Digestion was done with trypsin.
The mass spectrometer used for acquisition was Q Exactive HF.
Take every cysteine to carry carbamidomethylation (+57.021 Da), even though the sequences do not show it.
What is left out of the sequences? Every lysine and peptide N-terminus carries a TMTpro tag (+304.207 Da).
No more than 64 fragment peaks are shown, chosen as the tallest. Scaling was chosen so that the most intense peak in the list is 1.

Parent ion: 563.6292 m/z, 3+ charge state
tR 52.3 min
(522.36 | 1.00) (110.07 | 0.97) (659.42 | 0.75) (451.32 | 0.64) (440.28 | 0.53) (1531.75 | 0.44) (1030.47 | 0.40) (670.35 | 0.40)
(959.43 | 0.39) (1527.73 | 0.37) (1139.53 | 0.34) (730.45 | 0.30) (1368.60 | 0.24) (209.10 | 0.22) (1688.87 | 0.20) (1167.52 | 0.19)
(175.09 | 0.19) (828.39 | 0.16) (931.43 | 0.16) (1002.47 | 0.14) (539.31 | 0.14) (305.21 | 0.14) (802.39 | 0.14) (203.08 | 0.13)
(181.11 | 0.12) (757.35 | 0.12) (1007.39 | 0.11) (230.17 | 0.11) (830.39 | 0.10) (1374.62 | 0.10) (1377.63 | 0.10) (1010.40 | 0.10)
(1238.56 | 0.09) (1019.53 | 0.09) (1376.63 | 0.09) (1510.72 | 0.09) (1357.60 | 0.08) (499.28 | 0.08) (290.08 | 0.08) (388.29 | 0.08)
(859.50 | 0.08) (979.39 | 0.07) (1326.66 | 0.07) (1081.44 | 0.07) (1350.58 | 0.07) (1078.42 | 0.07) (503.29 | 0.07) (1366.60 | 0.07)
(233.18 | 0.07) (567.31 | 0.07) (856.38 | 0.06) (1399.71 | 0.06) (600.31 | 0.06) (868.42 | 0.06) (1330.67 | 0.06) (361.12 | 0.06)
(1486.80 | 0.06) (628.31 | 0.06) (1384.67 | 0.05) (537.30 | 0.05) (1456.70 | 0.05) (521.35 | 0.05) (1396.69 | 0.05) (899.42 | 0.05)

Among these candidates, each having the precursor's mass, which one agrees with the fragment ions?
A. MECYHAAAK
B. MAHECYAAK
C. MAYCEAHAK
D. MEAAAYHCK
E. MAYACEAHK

Choice C (MAYCEAHAK).

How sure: almost certain
Identified fragments: y(2) at 522.36; immonium H at 110.07; y(3) at 659.42; y(1) at 451.32; b(6) at 1030.47; b(3) at 670.35; b(5) at 959.43; a(7) at 1139.53; y(4) at 730.45; int(AH) at 209.10; parent at 1688.87; b(7) at 1167.52; a(5) at 931.43; a(6) at 1002.47; cleaved tag at 305.21; a(4) at 802.39; int(AH-CO) at 181.11; b(4) at 830.39; b(8) at 1238.56; y(6) at 1019.53; int(CE) at 290.08; y(5) at 859.50; int(CEA) at 361.12